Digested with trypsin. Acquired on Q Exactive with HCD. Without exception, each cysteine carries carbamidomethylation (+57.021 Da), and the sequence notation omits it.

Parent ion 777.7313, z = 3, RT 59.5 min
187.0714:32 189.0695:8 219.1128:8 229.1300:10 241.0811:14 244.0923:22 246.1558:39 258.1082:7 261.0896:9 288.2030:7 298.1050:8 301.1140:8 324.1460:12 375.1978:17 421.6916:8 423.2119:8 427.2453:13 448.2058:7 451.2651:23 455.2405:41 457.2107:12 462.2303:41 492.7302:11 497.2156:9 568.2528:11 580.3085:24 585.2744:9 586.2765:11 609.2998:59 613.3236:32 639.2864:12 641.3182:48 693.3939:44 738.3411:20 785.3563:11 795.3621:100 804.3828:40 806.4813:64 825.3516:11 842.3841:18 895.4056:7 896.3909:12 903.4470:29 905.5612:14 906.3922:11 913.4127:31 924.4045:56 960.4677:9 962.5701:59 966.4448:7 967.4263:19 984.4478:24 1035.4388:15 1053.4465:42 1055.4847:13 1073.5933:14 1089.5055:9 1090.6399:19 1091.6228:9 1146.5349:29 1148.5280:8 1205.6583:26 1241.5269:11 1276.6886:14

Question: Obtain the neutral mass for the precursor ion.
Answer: It is 2330.172 Da, since (m/z − 1.00728) × 3 gives that value.

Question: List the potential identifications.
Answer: QFTHAAEGAAAADQGVILEYIR
Confidence: 99%

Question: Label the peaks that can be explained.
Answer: 258.1082: internal AEG | 288.2030: y2 | 301.1140: internal DQG | 421.6916: b8^2+ | 448.2058: b9-H2O^2+ | 451.2651: y3 | 457.2107: b9^2+ | 492.7302: b10^2+ | 497.2156: b4-NH3 | 568.2528: b5-NH3 | 580.3085: y4 | 585.2744: b5 | 639.2864: b6-NH3 | 693.3939: y5 | 785.3563: b7 | 806.4813: y6 | 825.3516: b8-NH3 | 842.3841: b8 | 895.4056: b9-H2O | 896.3909: b9-NH3 | 905.5612: y7 | 913.4127: b9 | 962.5701: y8 | 966.4448: b10-H2O | 967.4263: b10-NH3 | 984.4478: b10 | 1055.4847: b11 | 1073.5933: y9-NH3 | 1090.6399: y9 | 1205.6583: y10 | 1276.6886: y11
Looks chimeric with: AFVHWYVGEGMEEGEFSEAR [z=3] - 219.1128: b2 | 246.1558: y2 | 375.1978: y3 | 455.2405: b4 | 462.2303: y4 | 609.2998: y5 | 641.3182: b5 | 738.3411: y6 | 795.3621: y7 | 804.3828: b6 | 903.4470: b7 | 924.4045: y8 | 960.4677: b8 | 1053.4465: y9 | 1146.5349: b10